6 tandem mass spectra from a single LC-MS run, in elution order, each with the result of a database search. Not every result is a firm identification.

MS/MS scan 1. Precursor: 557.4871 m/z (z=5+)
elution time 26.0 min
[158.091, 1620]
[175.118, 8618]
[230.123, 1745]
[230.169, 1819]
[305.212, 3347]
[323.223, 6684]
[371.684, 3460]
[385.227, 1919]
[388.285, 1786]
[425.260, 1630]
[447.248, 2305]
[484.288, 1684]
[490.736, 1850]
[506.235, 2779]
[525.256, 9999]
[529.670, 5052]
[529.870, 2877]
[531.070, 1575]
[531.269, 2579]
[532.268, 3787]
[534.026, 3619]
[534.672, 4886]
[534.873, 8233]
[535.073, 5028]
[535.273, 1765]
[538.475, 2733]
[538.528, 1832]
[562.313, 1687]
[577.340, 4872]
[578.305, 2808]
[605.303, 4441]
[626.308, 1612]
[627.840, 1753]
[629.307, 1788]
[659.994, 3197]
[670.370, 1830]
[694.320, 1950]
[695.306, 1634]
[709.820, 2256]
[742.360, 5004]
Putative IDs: no peptide assigned

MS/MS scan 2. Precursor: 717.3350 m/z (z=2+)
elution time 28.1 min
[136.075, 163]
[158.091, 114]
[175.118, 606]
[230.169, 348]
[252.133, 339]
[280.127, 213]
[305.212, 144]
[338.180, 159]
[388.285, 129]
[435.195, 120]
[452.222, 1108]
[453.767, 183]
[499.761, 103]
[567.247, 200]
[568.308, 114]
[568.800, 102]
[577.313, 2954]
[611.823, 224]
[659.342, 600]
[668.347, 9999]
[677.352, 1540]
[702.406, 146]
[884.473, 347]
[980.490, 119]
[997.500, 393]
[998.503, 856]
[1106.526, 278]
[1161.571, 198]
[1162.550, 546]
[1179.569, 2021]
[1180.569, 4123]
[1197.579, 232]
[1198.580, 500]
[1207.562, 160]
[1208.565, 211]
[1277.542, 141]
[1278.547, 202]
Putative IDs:
  [Acetyl]-AS[Phospho]PGK[TMTpro]DNYR | 0.99
Error: -8.2 ppm; Residues whose order the peaks leave open: A1-S2, P3-K5
Peak assignments: y1 (175.12); y2 (338.18); y3 (452.22); y4 (567.25); y7++ (577.31); y1-NH3 (158.09); y3-NH3 (435.20); y7-H2O++ (568.31); y7-NH3++ (568.80); y8-H3PO4++ (611.82); b3-H3PO4 (280.13); b6-H3PO4 (884.47); b7-H3PO4++ (499.76); b8-H3PO4 (1161.57); prec-H3PO4++ (668.35); int(PGK[TMTpro]D) (702.41); immonium Y (136.08); tag ion (305.21)

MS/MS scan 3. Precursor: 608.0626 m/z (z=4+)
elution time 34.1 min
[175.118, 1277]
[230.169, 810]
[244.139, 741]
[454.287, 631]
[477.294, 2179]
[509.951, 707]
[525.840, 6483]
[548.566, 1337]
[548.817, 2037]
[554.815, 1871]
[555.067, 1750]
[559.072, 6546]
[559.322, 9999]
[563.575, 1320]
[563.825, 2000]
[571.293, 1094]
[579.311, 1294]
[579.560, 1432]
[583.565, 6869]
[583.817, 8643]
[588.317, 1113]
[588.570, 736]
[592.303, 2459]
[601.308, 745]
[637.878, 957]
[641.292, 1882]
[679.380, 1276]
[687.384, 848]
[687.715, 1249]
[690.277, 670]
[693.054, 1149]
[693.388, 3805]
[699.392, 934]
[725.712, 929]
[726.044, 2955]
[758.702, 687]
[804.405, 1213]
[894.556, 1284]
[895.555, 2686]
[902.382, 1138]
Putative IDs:
  [TMTpro]-SGMIEYWTGPPYEYK[TMTpro] | 0.25
  [TMTpro]-MTQEQLQSEQEK[TMTpro]GER | 0.05
Peak assignments for the leading candidate: y7++ (579.31); y10++ (804.41); b4 (693.39)

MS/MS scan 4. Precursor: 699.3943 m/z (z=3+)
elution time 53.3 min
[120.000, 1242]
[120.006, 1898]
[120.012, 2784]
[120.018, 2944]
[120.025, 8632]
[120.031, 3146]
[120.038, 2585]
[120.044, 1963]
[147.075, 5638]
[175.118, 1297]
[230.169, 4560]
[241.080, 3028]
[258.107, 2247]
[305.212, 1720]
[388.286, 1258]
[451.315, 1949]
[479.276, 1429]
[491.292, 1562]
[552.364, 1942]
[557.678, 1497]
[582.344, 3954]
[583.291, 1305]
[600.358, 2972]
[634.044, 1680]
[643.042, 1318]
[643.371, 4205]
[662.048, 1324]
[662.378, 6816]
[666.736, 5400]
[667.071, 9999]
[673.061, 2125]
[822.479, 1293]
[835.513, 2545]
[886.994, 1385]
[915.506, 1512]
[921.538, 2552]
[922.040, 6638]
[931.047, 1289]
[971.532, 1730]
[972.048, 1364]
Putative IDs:
  [TMTpro]-DK[TMTpro]EIS[Phospho]PSVTK[TMTpro] | 0.40
Peak assignments: y1 (451.32); y2 (552.36); y5 (835.51); b3++ (491.29); b5-H3PO4++ (582.34); prec-H3PO4+++ (666.74); tag ion (305.21); prec-H3PO4+++ isotope (667.07)

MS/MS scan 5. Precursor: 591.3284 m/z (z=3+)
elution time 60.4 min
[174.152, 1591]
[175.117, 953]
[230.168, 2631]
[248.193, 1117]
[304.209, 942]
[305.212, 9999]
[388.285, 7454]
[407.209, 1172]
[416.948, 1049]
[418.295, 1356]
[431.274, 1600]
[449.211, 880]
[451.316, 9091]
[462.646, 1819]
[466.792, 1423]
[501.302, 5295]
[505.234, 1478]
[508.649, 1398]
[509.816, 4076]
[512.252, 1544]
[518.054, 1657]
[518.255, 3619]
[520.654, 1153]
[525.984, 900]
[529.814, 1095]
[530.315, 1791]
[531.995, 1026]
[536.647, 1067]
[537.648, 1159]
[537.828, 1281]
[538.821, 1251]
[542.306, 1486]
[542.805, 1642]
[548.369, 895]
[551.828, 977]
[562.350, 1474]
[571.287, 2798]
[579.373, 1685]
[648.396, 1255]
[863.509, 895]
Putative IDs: no peptide assigned

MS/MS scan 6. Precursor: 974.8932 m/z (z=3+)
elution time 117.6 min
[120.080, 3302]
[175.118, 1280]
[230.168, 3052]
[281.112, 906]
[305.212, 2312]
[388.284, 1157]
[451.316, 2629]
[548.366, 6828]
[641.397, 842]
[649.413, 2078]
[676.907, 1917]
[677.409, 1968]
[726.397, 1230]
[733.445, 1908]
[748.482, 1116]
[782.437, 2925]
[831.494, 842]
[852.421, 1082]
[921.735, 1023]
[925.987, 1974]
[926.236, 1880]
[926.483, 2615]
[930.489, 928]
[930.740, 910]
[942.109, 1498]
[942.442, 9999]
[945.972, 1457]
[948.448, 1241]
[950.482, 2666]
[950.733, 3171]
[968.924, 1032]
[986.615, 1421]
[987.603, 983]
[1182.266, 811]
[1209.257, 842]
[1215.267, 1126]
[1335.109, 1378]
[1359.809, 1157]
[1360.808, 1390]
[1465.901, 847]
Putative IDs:
  [TMTpro]-K[TMTpro]LSQS[Phospho]FALPVTGGTVVTPK[TMTpro] | 0.65
  [TMTpro]-K[TMTpro]LS[Phospho]QSFALPVTGGTVVTPK[TMTpro] | 0.25
Peak assignments for the leading candidate: y1 (451.32); y2 (548.37); y3 (649.41); y4 (748.48); y11 (1359.81); b8++ (782.44); y7-H2O (987.60); b7-H3PO4++ (676.91); b8-H3PO4 (1465.90); b8-H3PO4++ (733.45); immonium F (120.08); tag ion (305.21); b7-H3PO4++ isotope (677.41); y11 isotope (1360.81)

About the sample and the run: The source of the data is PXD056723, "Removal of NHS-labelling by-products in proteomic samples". Species in the dataset: Homo sapiens and Bos taurus. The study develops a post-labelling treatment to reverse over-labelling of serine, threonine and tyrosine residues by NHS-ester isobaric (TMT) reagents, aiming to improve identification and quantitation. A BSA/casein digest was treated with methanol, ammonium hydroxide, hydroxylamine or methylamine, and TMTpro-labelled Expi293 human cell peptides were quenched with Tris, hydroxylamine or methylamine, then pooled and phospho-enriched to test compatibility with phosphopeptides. Conditions of this sample: strain: Expi293; material: cell line tryptic peptides; treatment: pooled quench conditions; extract: phosphopeptide enriched (Zr IMAC); pooled channels: Tris, hydroxylamine, methylamine quench. Protein cleavage by trypsin. MS/MS on Orbitrap Ascend, fragmentation by HCD.